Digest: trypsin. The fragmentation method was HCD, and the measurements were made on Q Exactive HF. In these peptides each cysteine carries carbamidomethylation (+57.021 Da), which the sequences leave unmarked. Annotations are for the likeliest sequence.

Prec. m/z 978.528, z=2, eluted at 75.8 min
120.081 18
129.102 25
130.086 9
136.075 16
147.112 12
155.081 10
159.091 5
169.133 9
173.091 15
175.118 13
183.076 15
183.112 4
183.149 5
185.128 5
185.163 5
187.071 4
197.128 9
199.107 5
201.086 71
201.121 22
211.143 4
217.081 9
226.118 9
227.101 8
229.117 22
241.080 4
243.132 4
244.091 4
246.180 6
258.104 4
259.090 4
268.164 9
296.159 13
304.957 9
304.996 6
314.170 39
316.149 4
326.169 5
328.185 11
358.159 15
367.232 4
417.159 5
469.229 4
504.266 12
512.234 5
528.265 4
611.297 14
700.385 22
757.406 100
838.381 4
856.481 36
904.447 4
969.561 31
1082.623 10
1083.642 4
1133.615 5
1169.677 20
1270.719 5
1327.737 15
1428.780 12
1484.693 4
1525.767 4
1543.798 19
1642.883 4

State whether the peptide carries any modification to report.
No reportable modification.

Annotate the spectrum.
ion	m/z
y1 +K	147.112
y2 +V	246.180
y4 +EE	504.266
y6 +PV	700.385
y7 +G	757.406
y8 +V	856.481
y9 +L	969.561
y11 +SL	1169.677
y12 +T	1270.719
y13 +G	1327.737
y14 +T	1428.780
y16 +VD	1642.883
b2 +EA	201.086
b3 +I	314.170
b5 +VD	528.265
y1-18	129.102
y1-17	130.086
b2-18	183.076
b3-18	296.159
b6-18	611.297
a2	173.091
GP internal	155.081
PV-28 internal	169.133
SL-18 internal	183.112
AI internal	185.128
PV internal	197.128
SL internal	201.121
DT internal	217.081
VE internal	229.117
EE-18 internal	241.080
EE internal	259.090
VDT internal	316.149
PVE internal	326.169
IVD internal	328.185
VEE internal	358.159
LVGP internal	367.232

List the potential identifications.
1. EAIVDTGTSLLVGPVEEVK (prob. 0.99)

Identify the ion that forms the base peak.
The peak at m/z 757.406 is assigned to y7, which represents the last 7 residues (GPVEEVK), charge 1+.

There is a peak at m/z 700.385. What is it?
The peak at m/z 700.385 is y6: the last 6 residues (PVEEVK), charge 1+.